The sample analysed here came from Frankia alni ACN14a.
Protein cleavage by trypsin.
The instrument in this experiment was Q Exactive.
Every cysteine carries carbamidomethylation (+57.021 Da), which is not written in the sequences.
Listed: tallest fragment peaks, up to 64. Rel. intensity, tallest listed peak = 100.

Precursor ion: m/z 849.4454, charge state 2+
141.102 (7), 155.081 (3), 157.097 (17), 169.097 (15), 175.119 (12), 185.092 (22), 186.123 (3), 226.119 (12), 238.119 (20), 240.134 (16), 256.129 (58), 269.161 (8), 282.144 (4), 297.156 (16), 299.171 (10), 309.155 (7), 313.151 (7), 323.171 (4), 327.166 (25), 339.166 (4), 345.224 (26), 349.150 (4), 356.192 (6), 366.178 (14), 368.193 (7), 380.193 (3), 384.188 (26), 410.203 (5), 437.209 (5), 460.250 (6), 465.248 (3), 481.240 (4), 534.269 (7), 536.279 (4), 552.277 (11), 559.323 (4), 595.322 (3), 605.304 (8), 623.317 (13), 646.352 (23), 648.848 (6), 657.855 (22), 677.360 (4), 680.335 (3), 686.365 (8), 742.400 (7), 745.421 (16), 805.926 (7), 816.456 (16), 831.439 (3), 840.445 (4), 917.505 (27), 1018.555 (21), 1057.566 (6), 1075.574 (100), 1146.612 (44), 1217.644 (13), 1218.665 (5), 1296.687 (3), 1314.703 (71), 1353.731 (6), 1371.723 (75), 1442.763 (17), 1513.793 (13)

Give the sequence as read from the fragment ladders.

The uncharged mass of the precursor at m/z 849.4454 (2+) is 1696.876 Da.

y ladder from the C-terminus, baseline water + proton = 19.018:
y1 175.119: +156.101 = R
y3 345.224: +170.105 = a gap that could be A + V, or G + L/I
y4 460.250: +115.026 = D
y5 559.323: +99.073 = V
y6 646.352: +87.029 = S
y7 745.421: +99.069 = V
y8 816.456: +71.035 = A
y9 917.505: +101.049 = T
y10 1018.555: +101.050 = T
y11 1075.574: +57.019 = G
y12 1146.612: +71.038 = A
y13 1217.644: +71.032 = A
y14 1314.703: +97.059 = P
y15 1371.723: +57.020 = G
y16 1442.763: +71.040 = A
y17 1513.793: +71.030 = A
From: last y ion; to: whole peptide (MH+); difference: 184.09 = a gap that could be P + S

Reading the b ions from the N-terminus, with a proton (1.007) as the start:
b2 185.092: +184.085 = a gap that could be P + S
b3 256.129: +71.037 = A
b4 327.166: +71.037 = A
b5 384.188: +57.022 = G
b6 481.240: +97.052 = P
b7 552.277: +71.037 = A
b8 623.317: +71.040 = A
b9 680.335: +57.018 = G

Together the steps give (184.085 Da)AAGPAAGTTAVSVD(170.105 Da)R, with each open stretch written as its mass.

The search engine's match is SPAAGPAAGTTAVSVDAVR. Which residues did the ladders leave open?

- SP: calculated 184.085, observed 184.085
- AV: calculated 170.106, observed 170.105
Peptide mass: 1696.874 Da (calculated).

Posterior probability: 0.99
Annotation:
y11	1075.574
y15	1371.723
y14	1314.703
b3	256.129
y12	1146.612
y9	917.505
y3	345.224
b5	384.188
b4	327.166
y6	646.352
y14++	657.855
b2	185.092
y10	1018.555
b3-H2O	238.119
y16	1442.763
a2	157.097
internal PAAG	297.156
y8	816.456
internal PAA	240.134
y7	745.421
internal PA	169.097
b5-H2O	366.178
y17	1513.793
y13	1217.644
b8	623.317
y1	175.119
internal AGP	226.119
b7	552.277
a4	299.171
b8-H2O	605.304
y15++	686.365
y18++	805.926
b7-H2O	534.269
b4-H2O	309.155
internal PA-CO	141.102
y4	460.250
y14-H2O++	648.848
a5	356.192
y11-H2O	1057.566
b6	481.240
y15-H2O++	677.360
parent-H2O++	840.445
y5	559.323
internal GP	155.081
a8	595.322
y14-H2O	1296.687
b9	680.335
internal PAAGPA	465.248